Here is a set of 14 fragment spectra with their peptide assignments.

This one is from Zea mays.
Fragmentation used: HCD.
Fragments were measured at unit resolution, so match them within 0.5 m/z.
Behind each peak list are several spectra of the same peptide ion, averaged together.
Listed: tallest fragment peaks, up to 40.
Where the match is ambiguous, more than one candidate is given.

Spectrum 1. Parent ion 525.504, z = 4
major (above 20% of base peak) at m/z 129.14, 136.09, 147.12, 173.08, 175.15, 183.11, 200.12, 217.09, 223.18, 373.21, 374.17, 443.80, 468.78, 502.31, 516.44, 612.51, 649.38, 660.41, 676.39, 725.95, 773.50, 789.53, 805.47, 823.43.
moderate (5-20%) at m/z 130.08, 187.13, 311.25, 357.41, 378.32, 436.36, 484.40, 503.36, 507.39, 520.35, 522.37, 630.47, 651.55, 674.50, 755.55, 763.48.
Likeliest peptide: YSEDVGHIHQGLNFEPTR (strong, 90%)
Formula: C92H135N27O30 | Calculated monoisotopic mass: 2097.9868 Da
Assigned peaks:
136.09,Imm-Y
175.15,y1
187.13,y3²⁺
223.18,a2
373.21,y3
374.17,y3+i
484.40,b13³⁺ or y4-H2O
502.31,y4
612.51,b11²⁺
649.38,y5
725.95,b13²⁺
763.48,y6

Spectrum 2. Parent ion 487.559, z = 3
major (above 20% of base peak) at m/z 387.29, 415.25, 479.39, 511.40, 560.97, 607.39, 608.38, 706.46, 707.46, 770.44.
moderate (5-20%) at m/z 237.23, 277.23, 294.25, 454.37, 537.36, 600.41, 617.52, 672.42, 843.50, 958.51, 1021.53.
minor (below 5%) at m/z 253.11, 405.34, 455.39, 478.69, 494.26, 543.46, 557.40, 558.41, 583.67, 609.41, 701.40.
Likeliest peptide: YIYGGHVADYM(+15.99)R (strong, 90%)
Formula: C66H93N17O19S | Calculated monoisotopic mass: 1459.6554 Da
Assigned peaks:
277.23,b2
454.37,y7²⁺
479.39,b4-H2O
511.40,y9²⁺
537.36,b5-NH3
600.41,y4
770.44,y6
843.50,b8-H2O
958.51,b9-H2O
1021.53,y9

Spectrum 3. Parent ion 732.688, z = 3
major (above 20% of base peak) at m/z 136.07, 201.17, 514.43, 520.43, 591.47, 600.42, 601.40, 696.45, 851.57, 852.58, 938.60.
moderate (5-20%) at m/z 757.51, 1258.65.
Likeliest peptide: YVEHAN(+0.98)SIDDLSPYAPLYK (strong, 90%)
Formula: C101H146N22O33 | Calculated monoisotopic mass: 2195.0423 Da
Assigned peaks:
136.07,Imm-Y
520.43,y4
591.47,y5
600.42,b5
851.57,y7
938.60,y8
1258.65,b11

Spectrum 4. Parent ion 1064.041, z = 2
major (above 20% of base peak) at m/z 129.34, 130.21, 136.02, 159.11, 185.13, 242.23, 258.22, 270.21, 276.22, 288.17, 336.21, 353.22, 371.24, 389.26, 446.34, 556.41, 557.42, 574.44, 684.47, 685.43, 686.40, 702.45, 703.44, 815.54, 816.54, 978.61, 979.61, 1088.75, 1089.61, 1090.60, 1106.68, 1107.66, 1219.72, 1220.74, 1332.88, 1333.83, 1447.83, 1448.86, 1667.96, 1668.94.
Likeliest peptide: WTTAGYDLIQYLQQGIEK (very strong, 99%)
Formula: C98H147N23O30 | Calculated monoisotopic mass: 2126.0684 Da
Assigned peaks:
136.02,Imm-Y
258.22,y2-H2O
270.21,b2-H2O
276.22,y2
288.17,b2
371.24,b3-H2O
389.26,b3 or y3
446.34,y4
556.41,y5-H2O
574.44,y5
684.47,y6-H2O
685.43,y6-NH3
702.45,y6
703.44,y6+i
815.54,y7
816.54,y7+i
978.61,y8
979.61,y8+i
1089.61,y9-NH3
1090.60,y9-NH3+i
1106.68,y9
1107.66,y9+i
1219.72,y10
1220.74,y10+i
1332.88,y11
1333.83,y11+i
1447.83,y12
1448.86,y12+i
1667.96,y14
1668.94,y14+i

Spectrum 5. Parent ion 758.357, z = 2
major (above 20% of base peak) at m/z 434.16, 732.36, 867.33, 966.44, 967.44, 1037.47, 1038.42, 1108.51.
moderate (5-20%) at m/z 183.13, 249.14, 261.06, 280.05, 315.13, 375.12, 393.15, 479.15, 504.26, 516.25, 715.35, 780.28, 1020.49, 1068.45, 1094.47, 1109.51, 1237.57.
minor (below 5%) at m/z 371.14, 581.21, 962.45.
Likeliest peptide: YDEAAFSQVASTAR (strong, 90%)
Formula: C65H98N18O24 | Calculated monoisotopic mass: 1514.7001 Da
Assigned peaks:
261.06,b2-H2O
434.16,y4
479.15,b4
715.35,y7-NH3
732.36,y7
966.44,y9
967.44,y9+i
1020.49,y10-NH3
1037.47,y10
1038.42,y10+i
1108.51,y11
1109.51,y11+i
1237.57,y12

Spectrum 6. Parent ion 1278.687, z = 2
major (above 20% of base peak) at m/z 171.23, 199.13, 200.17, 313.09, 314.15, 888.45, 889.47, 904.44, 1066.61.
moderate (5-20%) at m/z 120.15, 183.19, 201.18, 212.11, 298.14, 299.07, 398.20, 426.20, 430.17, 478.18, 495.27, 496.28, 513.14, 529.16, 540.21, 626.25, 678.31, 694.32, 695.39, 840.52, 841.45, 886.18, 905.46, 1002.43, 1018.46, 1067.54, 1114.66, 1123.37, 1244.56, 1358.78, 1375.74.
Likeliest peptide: VVNIPNSM(+15.99)TILDELLPISIEMAK (strong, 90%)
Formula: C113H194N26O36S2 | Calculated monoisotopic mass: 2555.3590 Da
Assigned peaks:
171.23,a2
199.13,b2
313.09,b3
398.20,a4
426.20,b4
478.18,y4
495.27,a5
678.31,y6
888.45,y8
1114.66,y10
1358.78,y12

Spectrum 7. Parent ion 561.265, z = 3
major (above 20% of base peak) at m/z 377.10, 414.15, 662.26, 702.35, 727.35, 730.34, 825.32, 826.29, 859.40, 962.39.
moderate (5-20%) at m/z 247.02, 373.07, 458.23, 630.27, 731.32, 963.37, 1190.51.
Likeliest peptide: YTINDIHYVADSDR (strong, 90%)
Formula: C73H108N20O26 | Calculated monoisotopic mass: 1680.7744 Da
Assigned peaks:
247.02,b2-H2O
377.10,y3
662.26,y6
702.35,b6-H2O
825.32,y7
826.29,y7+i
962.39,y8
963.37,y8+i

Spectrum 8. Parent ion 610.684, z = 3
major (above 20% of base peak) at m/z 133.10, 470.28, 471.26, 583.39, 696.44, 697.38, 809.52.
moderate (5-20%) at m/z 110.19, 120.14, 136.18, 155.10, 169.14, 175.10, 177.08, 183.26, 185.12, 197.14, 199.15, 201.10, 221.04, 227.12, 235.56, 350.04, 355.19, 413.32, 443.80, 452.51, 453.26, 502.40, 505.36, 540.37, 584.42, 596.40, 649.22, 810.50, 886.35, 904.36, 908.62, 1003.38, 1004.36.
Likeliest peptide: YGEVAEATTVILLPVVR (very strong, 99%)
Formula: C84H140N20O25 | Calculated monoisotopic mass: 1829.0299 Da
Assigned peaks:
175.10,y1
221.04,b2
235.56,y4²⁺
350.04,b3
355.19,y3-H2O
470.28,y4
471.26,y4+i
502.40,b10-H2O²⁺
505.36,y9²⁺
583.39,y5
584.42,y5+i
649.22,b6
696.44,y6
697.38,y6+i
809.52,y7
810.50,y7+i
904.36,b9-H2O
908.62,y8

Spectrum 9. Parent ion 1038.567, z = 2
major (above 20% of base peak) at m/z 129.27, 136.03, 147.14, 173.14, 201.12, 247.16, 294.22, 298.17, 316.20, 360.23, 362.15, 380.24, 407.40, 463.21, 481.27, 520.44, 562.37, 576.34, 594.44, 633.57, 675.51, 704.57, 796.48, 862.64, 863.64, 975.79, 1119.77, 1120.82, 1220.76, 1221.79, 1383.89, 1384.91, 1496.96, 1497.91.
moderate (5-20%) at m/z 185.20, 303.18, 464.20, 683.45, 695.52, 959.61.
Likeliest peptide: VTDYTLYTGSLGTALLLFK (very strong, 99%)
Formula: C98H154N20O29 | Calculated monoisotopic mass: 2075.1191 Da
Assigned peaks:
129.27,y1-H2O
136.03,Imm-Y
147.14,y1
173.14,a2
201.12,b2
294.22,y2
298.17,b3-H2O
316.20,b3
407.40,y3
520.44,y4
562.37,b5-H2O
633.57,y5
675.51,b6-H2O
683.45,y13-H2O²⁺
704.57,y6
862.64,y8
863.64,y8+i
975.79,y9
1119.77,y11
1120.82,y11+i
1220.76,y12
1221.79,y12+i
1383.89,y13
1384.91,y13+i
1496.96,y14
1497.91,y14+i

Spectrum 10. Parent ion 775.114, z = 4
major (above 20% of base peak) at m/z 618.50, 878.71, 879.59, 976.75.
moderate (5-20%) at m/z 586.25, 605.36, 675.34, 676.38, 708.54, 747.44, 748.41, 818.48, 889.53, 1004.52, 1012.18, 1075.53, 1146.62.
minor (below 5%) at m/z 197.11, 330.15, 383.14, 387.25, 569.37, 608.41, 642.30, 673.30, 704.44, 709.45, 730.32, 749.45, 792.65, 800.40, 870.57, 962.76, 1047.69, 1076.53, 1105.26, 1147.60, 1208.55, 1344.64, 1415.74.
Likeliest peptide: VPTAEHSVEDAAHAPAGDPVAADAAAAAEEEK (strong, 90%)
Formula: C130H201N37O51 | Calculated monoisotopic mass: 3096.4272 Da
Assigned peaks:
197.11,b2
387.25,y3-H2O
586.25,b18³⁺
605.36,y5
618.50,b19³⁺
675.34,b21³⁺
676.38,y6
708.54,b14²⁺
747.44,y7
748.41,y7+i
792.65,b16²⁺
818.48,y8
878.71,b18²⁺
889.53,y9
976.75,b20²⁺
1004.52,y10
1012.18,b21²⁺
1075.53,y11
1076.53,y11+i
1105.26,b23²⁺
1146.62,y12
1147.60,y12+i
1344.64,b13
1415.74,b14

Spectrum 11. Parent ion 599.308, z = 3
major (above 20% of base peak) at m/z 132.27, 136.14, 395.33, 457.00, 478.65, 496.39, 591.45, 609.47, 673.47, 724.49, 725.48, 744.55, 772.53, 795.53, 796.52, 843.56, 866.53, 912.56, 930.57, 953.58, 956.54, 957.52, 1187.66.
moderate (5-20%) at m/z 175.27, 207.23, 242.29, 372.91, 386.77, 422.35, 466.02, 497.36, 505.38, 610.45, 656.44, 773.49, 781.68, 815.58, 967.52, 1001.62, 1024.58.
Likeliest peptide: YANRPAVASAADITYGR (very strong, 99%)
Formula: C78H122N24O25 | Calculated monoisotopic mass: 1794.9013 Da
Assigned peaks:
136.14,Imm-Y
175.27,y1
207.23,a2
386.77,b7²⁺
395.33,y3
422.35,b8²⁺
457.00,b9-H2O²⁺
466.02,b9²⁺
496.39,y4
497.36,y4+i
505.38,b4
591.45,y5-H2O
609.47,y5
610.45,y5+i
656.44,b6-NH3
673.47,b6
724.49,y6
725.48,y6+i
744.55,a7
772.53,b7
773.49,b7+i
781.68,y15²⁺
795.53,y7
796.52,y7+i
843.56,b8
866.53,y8
912.56,b9-H2O
930.57,b9
953.58,y9
1001.62,b10
1024.58,y10
1187.66,b12

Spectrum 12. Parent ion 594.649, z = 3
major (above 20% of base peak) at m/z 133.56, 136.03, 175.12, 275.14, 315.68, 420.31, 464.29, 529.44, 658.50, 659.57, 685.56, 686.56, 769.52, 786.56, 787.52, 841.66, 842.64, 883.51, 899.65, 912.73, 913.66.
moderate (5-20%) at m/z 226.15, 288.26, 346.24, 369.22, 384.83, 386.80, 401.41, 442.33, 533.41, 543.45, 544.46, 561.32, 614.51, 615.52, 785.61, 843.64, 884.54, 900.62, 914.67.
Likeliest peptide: YYHPPPQIQEQLLR (very strong, 99%)
Formula: C83H124N22O22 | Calculated monoisotopic mass: 1780.9261 Da
Assigned peaks:
136.03,Imm-Y
175.12,y1
288.26,y2
401.41,y3
442.33,b7²⁺
464.29,b3
529.44,y4
561.32,b4
658.50,y5
659.57,y5+i
769.52,y6-NH3
786.56,y6
787.52,y6+i
883.51,b7
884.54,b7+i
899.65,y7
900.62,y7+i

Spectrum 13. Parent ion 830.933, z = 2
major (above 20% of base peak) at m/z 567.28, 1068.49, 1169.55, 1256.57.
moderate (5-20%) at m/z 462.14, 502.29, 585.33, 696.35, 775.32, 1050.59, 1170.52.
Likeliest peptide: YGALSTPLYQTATFK (strong, 90%)
Formula: C78H117N17O23 | Calculated monoisotopic mass: 1659.8508 Da
Assigned peaks:
567.28,y5
585.33,y10²⁺
775.32,a8
1050.59,y9-H2O
1068.49,y9
1169.55,y10
1170.52,y10+i
1256.57,y11

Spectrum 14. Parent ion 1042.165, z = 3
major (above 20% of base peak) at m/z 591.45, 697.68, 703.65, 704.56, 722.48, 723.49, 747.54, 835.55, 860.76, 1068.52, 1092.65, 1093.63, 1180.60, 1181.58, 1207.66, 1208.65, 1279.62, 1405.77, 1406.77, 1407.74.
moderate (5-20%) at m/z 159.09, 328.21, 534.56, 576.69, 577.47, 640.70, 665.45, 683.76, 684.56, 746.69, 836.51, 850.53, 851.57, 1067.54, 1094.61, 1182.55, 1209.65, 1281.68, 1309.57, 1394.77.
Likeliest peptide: WLGPHGSDC(+57.02)GIVNVNIPTN(+0.98)GAEIGGAFGGEK (strong, 90%)
Formula: C136H206N38O45S | Calculated monoisotopic mass: 3123.4720 Da
Assigned peaks:
534.56,b10²⁺
591.45,b5
640.70,b12²⁺
665.45,y7
697.68,b13²⁺
703.65,y15²⁺
722.48,y8
723.49,y8+i
835.55,y9
836.51,y9+i
850.53,b8
860.76,b16²⁺
1067.54,b10
1092.65,y12
1093.63,y12+i
1180.60,b11
1207.66,y13
1208.65,y13+i
1279.62,b12
1405.77,y15